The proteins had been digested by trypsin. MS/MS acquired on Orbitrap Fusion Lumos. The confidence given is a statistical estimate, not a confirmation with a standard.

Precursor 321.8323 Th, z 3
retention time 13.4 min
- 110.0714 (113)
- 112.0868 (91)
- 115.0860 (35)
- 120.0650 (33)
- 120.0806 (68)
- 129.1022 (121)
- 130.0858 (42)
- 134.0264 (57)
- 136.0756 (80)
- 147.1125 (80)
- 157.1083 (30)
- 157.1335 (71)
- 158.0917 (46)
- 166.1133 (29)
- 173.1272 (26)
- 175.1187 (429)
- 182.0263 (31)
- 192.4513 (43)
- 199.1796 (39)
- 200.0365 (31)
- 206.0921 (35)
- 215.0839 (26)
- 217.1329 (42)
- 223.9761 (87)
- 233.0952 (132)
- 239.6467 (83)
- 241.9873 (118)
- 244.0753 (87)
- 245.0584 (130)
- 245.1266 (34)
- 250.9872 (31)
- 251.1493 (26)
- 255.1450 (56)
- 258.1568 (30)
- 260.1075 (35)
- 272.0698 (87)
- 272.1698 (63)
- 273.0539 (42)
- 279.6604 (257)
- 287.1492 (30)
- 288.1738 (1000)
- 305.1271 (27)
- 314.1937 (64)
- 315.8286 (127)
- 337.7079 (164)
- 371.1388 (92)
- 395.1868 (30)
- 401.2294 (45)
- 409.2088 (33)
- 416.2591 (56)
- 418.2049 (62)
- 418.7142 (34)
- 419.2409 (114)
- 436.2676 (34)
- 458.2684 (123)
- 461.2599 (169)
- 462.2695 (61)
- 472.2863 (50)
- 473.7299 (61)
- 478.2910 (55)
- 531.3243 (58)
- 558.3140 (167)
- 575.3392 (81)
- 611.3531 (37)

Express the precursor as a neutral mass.
It is 962.475 Da, since (m/z − 1.00728) × 3 gives that value.

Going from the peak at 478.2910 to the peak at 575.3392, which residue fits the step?
Peak-to-peak difference 97.0482; matches proline (P), residue mass 97.0528.

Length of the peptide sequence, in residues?
Its length is 7 residues.

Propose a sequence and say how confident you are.
QC(+58.01)VPFRR
Match confidence: 99%
Competing matches: n/a

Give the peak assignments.
175.12 is y1 +R | 166.11 is y2 2+ +R | 478.29 is y3 +F | 239.65 is y3 2+ | 575.34 is y4 +P | 288.17 is y4 2+ | 192.45 is y4 3+ | 337.71 is y5 2+ +V | 395.19 is b6 2+ | 157.11 is y1-H2O | 158.09 is y1-NH3 | 314.19 is y2-NH3 | 461.26 is y3-NH3 | 558.31 is y4-NH3 | 279.66 is y4-NH3 2+ | 272.07 is b2-H2O | 273.05 is b2-NH3 | 371.14 is b3-H2O | 315.83 is parent-H2O 3+ | 217.13 is PF-CO internal | 245.13 is PF internal | 401.23 is PFR internal | 112.09 is imm R-NH3 | 120.08 is imm F